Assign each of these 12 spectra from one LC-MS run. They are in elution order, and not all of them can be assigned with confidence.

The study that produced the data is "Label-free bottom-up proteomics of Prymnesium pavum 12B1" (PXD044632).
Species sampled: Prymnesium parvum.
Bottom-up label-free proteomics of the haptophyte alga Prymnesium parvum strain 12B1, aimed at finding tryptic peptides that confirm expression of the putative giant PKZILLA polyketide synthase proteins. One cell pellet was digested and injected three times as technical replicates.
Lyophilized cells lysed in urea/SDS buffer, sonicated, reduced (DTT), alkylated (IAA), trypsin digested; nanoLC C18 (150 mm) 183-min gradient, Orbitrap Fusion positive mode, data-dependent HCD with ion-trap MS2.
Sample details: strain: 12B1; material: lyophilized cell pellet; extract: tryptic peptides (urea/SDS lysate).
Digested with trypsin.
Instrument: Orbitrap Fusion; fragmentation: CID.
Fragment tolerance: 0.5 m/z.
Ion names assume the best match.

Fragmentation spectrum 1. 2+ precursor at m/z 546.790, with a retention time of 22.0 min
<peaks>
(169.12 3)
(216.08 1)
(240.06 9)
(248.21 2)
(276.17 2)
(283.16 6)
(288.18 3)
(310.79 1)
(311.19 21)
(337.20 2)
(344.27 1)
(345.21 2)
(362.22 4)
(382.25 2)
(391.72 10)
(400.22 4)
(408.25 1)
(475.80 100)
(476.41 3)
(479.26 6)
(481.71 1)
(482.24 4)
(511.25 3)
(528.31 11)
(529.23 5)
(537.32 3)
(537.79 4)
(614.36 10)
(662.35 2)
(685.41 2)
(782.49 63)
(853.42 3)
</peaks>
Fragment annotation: 614.36 y6, 782.49 y8, 391.72 y8++, 853.42 y9, 475.80 y10++, 511.25 y11++, 240.06 b3, 311.19 b4, 408.25 b5, 479.26 b6, 283.16 a4, 537.79 precursor-H2O++
Putative peptide: AAPAPAPSPSAR, firm, 99%

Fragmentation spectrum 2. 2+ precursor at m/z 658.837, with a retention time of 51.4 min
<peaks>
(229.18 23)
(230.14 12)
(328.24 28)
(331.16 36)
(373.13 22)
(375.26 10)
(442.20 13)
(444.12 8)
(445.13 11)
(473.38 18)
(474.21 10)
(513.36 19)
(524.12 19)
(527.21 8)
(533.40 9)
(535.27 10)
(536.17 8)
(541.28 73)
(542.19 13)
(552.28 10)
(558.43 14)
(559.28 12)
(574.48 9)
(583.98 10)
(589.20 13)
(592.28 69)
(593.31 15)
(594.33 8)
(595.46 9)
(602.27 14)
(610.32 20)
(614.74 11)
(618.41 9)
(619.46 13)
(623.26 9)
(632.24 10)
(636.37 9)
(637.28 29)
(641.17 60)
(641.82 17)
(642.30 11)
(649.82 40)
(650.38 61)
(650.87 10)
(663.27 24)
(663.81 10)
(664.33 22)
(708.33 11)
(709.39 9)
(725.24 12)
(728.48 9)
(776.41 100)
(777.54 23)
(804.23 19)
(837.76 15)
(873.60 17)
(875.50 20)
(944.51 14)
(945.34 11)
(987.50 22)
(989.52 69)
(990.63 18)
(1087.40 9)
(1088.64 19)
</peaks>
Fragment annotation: 375.26 y3, 535.27 y4, 592.28 y5, 663.27 y6, 776.41 y7, 875.50 y8, 989.52 y9, 1088.64 y10, 229.18 b2, 328.24 b3, 442.20 b4, 541.28 b5, 636.37 b6-H2O, 708.33 b7-NH3, 513.36 a5, 649.82 precursor-H2O++, 542.19 b5 iso1, 593.31 y5 iso1, 777.54 y7 iso1, 990.63 y9 iso1
Putative peptide: NNVNVIAGC[Carbamidomethyl]TVR, firm, 99%

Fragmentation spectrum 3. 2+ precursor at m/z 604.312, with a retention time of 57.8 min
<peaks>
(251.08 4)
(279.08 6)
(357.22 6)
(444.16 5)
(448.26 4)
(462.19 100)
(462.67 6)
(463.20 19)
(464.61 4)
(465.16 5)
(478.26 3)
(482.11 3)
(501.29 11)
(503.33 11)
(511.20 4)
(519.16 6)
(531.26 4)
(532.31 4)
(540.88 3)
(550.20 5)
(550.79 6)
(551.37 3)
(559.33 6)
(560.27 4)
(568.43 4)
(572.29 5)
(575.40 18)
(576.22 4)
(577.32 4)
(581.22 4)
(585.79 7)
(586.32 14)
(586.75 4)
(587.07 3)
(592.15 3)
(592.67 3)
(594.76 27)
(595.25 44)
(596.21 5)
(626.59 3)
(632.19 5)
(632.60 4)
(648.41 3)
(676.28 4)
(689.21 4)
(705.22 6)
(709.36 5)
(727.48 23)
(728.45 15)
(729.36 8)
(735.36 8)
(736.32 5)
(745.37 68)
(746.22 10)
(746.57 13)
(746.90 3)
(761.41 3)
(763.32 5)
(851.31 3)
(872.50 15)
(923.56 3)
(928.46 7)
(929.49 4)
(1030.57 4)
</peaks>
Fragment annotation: 462.19 y5, 575.40 y6, 676.28 y7, 763.32 y8, 357.22 b4, 531.26 b6, 745.37 b8, 1030.57 b11, 727.48 b8-H2O, 503.33 a6, 594.76 precursor-H2O++, 576.22 y6 iso1, 746.22 b8 iso1
Putative peptide: AIATSSTLPTSSA with an M+1 precursor, firm, 99%

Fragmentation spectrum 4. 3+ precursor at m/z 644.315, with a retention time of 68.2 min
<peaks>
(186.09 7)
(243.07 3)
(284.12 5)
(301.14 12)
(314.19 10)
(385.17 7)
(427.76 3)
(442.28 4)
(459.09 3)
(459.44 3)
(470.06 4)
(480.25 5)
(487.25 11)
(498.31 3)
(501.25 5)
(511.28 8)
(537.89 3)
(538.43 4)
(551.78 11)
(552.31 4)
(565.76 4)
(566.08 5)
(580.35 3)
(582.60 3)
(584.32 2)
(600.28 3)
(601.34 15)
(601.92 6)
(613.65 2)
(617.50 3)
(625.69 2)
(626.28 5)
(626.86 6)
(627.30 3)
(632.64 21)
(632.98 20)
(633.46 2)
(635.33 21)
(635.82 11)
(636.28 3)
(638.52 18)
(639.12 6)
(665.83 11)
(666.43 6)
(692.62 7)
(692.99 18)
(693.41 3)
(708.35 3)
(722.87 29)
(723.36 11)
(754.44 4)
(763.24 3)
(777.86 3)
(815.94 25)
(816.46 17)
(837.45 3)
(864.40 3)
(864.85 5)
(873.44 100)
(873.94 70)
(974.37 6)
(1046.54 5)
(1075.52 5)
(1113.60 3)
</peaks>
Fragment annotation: 511.28 y5, 427.76 y8++, 501.25 y9++, 551.78 y10++, 665.83 y12++, 722.87 y13++, 815.94 y14++, 873.44 y15++, 186.09 b2, 301.14 b3, 487.25 b4, 837.45 y8-NH3, 284.12 b3-NH3, 584.32 b5-NH3, 601.34 b5 or y11++
Putative peptide: GQDWNEVTFTNKPPAAR, firm, 99%

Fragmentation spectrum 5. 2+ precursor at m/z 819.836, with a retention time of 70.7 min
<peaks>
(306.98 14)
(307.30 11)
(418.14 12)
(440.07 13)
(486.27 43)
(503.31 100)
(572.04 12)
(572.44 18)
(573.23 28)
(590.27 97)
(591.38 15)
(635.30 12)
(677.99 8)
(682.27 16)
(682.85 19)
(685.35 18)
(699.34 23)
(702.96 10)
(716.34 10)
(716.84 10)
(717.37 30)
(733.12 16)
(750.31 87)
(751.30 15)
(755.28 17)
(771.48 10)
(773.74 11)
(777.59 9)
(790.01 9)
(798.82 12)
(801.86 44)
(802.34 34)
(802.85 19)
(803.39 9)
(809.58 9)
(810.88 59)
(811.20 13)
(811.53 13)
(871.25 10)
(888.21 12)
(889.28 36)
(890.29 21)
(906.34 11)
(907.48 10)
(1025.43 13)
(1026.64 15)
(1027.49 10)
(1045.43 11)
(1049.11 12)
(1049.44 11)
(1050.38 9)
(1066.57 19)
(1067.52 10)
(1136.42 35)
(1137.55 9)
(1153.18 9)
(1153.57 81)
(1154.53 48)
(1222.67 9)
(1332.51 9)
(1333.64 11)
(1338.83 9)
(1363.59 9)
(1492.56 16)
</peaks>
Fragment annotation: 306.98 y2, 503.31 y4, 590.27 y5, 750.31 y6, 906.34 y8, 1066.57 y9, 1153.57 y10, 1363.59 y12, 682.27 y12++, 486.27 b4, 573.23 b5, 733.12 b6, 889.28 b8, 1049.44 b9, 1136.42 b10, 1332.51 b12, 1492.56 b13, 871.25 b8-H2O, 810.88 precursor-H2O++, 591.38 y5 iso1, 751.30 y6 iso1, 890.29 b8 iso1, 1067.52 y9 iso1, 1137.55 b10 iso1, 1154.53 y10 iso1
Putative peptide: [Formyl]-SC[Carbamidomethyl]PISC[Carbamidomethyl]GVC[Carbamidomethyl]SPVC[Carbamidomethyl]K, good, 90%

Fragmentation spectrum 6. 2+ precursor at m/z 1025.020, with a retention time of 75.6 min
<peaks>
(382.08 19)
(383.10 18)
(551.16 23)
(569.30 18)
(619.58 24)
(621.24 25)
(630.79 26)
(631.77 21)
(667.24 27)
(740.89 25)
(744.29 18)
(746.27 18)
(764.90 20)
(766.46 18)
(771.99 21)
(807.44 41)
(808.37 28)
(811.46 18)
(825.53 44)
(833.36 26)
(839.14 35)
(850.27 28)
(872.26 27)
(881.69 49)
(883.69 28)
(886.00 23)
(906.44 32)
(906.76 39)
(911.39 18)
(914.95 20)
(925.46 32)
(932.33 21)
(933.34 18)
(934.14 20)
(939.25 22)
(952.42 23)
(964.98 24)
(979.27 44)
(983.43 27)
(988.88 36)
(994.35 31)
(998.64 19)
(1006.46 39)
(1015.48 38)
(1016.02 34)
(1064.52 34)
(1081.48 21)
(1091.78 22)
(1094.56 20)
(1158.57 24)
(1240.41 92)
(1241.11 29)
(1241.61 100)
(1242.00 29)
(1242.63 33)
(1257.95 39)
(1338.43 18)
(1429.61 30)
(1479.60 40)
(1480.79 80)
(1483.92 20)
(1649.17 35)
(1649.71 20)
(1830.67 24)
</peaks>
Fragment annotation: 1240.41 y12, 1479.60 y15, 807.44 b9, 382.08 b4-H2O, 551.16 b6-NH3, 983.43 b11-H2O
Putative peptide: QAEAPAPAAPPADASELEIAK with an M+2 precursor, speculative, 30%

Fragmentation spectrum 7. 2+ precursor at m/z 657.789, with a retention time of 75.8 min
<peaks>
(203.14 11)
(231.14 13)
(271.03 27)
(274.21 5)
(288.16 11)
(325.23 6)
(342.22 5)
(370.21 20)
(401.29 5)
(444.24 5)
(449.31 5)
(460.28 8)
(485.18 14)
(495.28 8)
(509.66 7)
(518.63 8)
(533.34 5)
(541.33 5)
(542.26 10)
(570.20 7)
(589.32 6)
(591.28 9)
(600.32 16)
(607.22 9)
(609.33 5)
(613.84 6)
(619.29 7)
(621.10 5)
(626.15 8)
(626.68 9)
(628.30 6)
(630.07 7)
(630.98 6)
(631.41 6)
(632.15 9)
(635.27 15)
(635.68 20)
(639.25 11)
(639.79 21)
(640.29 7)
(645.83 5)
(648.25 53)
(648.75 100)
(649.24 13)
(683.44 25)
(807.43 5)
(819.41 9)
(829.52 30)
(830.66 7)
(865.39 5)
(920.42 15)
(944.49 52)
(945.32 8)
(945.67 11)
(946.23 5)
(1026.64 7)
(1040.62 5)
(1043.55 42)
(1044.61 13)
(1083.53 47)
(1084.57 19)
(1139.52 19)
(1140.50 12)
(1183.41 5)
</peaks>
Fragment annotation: 274.21 y2, 460.28 y3, 589.32 y4, 819.41 y6, 920.42 y7, 1083.53 y8, 542.26 y8++, 231.14 b2, 495.28 b4, 1040.62 b8, 1139.52 b9, 203.14 a2, 648.75 precursor-H2O++, 1084.57 y8 iso1, 1140.50 b9 iso1
Putative peptide: MVYTDDEWVR with an M+1 precursor, good, 90%

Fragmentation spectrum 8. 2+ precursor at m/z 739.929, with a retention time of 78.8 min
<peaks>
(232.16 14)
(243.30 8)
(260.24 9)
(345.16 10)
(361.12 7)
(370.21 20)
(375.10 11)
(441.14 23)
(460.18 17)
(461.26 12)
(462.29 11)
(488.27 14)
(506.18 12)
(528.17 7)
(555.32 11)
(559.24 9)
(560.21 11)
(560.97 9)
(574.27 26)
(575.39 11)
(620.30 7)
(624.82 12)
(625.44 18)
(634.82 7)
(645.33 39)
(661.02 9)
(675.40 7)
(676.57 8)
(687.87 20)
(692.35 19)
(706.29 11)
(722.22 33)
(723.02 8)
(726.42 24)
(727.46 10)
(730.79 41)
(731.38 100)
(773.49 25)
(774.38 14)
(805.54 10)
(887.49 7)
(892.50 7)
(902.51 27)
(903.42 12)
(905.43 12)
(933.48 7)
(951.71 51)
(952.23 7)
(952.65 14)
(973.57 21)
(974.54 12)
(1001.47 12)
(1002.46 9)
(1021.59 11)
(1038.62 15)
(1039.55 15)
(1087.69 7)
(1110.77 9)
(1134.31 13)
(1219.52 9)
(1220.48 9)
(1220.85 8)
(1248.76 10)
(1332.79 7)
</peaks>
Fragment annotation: 260.24 y2, 726.42 y8, 951.71 y10, 1038.62 y11, 620.30 y13++, 676.57 y14++, 370.21 b3, 441.14 b4, 528.17 b5, 625.44 b6, 1021.59 b11, 1219.52 b13, 1332.79 b14, 933.48 y10-H2O, 1220.85 y13-H2O, 555.32 y6-NH3 or y12++, 731.38 precursor-H2O++, 727.46 y8 iso1
Putative peptide: [Formyl]-VLEASPKPGGGVVLK, good, 85%

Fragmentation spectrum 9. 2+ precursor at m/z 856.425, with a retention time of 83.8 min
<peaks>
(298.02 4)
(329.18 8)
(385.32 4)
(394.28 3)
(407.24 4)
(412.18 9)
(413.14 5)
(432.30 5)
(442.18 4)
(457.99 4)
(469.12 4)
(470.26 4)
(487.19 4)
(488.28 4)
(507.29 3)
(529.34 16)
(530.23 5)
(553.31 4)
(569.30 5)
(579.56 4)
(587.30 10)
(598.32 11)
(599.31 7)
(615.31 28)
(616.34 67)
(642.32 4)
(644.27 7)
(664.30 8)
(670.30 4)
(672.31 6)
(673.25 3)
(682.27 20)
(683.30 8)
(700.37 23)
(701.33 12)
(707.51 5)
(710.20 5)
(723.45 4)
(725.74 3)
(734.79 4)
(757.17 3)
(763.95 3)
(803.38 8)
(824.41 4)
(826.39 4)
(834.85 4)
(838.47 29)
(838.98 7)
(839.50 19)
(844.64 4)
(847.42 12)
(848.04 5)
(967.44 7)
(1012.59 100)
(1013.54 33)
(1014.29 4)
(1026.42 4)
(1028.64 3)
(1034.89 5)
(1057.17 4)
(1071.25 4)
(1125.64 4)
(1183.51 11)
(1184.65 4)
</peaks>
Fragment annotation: 385.32 y3, 529.34 y5, 644.27 y6, 1012.59 y10, 1125.64 y11, 329.18 b3, 587.30 b5, 700.37 b6, 967.44 b9, 1183.51 b11, 569.30 b5-H2O, 682.27 b6-H2O, 672.31 a6, 826.39 a8, 847.42 precursor-H2O++, 530.23 y5 iso1, 701.33 b6 iso1, 1013.54 y10 iso1, 1184.65 b11 iso1
Putative peptide: [Formyl]-KGDEEIPGLTDGSIPR, tentative, 45%

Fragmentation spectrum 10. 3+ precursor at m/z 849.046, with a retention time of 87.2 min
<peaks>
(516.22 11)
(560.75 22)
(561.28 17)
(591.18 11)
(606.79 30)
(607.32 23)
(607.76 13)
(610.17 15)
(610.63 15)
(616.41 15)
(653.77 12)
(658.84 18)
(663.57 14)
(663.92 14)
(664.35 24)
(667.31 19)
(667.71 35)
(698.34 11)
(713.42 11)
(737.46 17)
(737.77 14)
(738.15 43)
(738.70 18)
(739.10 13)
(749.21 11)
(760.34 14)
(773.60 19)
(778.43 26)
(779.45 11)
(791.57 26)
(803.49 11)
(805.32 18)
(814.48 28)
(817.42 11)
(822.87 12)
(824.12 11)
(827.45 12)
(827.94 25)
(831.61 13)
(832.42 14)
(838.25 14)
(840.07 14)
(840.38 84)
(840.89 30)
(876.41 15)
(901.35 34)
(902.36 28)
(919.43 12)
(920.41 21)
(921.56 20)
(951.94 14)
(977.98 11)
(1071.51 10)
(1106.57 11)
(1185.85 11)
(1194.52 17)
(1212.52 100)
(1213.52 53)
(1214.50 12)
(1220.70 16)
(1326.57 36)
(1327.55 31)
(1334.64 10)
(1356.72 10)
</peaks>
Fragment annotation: none made
Putative peptide: no reliable match

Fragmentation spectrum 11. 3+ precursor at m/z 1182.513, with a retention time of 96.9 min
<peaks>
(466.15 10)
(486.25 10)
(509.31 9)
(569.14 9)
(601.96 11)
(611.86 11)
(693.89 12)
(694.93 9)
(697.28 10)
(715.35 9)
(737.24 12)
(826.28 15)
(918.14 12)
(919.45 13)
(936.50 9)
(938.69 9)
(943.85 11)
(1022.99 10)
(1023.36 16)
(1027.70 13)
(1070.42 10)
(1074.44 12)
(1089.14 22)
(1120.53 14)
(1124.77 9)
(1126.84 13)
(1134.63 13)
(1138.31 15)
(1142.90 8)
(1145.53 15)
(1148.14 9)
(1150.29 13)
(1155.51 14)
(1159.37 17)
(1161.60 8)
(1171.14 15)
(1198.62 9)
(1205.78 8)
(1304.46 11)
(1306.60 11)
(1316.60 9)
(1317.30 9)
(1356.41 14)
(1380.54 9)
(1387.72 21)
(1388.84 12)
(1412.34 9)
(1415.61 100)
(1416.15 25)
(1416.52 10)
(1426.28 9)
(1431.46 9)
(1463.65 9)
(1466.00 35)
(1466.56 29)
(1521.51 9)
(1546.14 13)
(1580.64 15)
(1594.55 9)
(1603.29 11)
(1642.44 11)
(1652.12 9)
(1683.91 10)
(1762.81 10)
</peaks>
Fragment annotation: 936.50 y8, 1304.46 y11, 1159.37 y19++, 1316.60 y22++, 1415.61 y24++, 1466.00 y25++, 1580.64 y27++, 486.25 b5, 715.35 b7, 697.28 b7-H2O
Putative peptide: VADVTQTPTENAEFAQLVYYHAC[Carbamidomethyl]DDESDNNK with an M+1 precursor, good, 90%

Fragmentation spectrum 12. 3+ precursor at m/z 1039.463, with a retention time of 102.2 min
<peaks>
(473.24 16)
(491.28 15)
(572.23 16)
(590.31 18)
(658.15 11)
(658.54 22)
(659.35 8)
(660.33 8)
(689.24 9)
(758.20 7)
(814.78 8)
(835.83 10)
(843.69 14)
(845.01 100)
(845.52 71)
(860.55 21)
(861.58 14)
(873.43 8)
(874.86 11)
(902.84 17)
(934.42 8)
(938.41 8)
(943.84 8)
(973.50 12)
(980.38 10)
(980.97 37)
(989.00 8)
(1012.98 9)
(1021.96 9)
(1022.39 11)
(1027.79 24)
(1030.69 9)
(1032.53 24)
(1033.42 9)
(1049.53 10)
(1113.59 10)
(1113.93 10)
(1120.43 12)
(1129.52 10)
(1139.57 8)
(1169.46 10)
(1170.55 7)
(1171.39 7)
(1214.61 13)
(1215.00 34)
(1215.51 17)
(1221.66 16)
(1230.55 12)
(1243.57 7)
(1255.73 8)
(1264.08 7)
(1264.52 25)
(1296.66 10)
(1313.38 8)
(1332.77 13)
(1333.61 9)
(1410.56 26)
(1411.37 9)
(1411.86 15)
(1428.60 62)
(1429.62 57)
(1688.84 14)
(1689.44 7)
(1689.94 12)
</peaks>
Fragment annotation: 658.54 y5, 860.55 y7, 1032.53 y9, 1332.77 y11, 1688.84 y15, 845.01 y15++, 902.84 y16++, 1113.59 y20++, 1171.39 y21++, 1215.00 y22++, 1264.52 y23++, 491.28 b3, 590.31 b4, 1428.60 b12, 473.24 b3-H2O, 873.43 b7-H2O, 1139.57 b9-H2O, 659.35 y5 iso1, 861.58 y7 iso1, 1033.42 y9 iso1, 1333.61 y11 iso1, 1429.62 b12 iso1
Putative peptide: [Formyl]-FWEVVSDEHGVDPTGTYHGDSDLQLER, good, 85%